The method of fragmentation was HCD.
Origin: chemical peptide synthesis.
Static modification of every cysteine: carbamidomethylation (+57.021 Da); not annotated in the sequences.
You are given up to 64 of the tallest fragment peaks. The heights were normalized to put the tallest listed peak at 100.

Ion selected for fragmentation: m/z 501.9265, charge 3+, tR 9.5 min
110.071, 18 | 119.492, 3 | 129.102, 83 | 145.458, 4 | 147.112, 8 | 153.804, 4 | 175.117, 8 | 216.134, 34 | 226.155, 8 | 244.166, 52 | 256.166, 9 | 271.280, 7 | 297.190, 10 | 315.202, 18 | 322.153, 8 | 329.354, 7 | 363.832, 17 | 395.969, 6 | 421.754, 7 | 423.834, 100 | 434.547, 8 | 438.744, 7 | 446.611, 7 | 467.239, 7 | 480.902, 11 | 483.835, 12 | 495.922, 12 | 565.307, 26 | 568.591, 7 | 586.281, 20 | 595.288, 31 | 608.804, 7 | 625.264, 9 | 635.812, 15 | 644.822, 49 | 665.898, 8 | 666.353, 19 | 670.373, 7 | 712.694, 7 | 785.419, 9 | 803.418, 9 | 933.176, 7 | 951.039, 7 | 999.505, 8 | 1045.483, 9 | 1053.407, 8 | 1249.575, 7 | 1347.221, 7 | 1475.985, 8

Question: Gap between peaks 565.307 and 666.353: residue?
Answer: A gap of 101.046 fits threonine (T), residue mass 101.048.

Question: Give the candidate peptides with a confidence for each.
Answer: SKVSGNQHTPSHPK
Probability correct: 0.99

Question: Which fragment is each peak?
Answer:
110.07  imm. H
129.10  y_1-H2O
147.11  y_1
216.13  b_2
226.16  y_2-H2O
244.17  y_2
297.19  b_3-H2O
315.20  b_3
322.15  int(PSH)
495.92  precursor-H2O+++
565.31  y_5
586.28  y_11-H2O++
595.29  y_11++
635.81  y_12-H2O++
644.82  y_12++
666.35  y_6
803.42  y_7

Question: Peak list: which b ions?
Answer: b2 and b3.

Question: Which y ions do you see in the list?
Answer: y1, y2, y5, y6, y7, y11 and y12.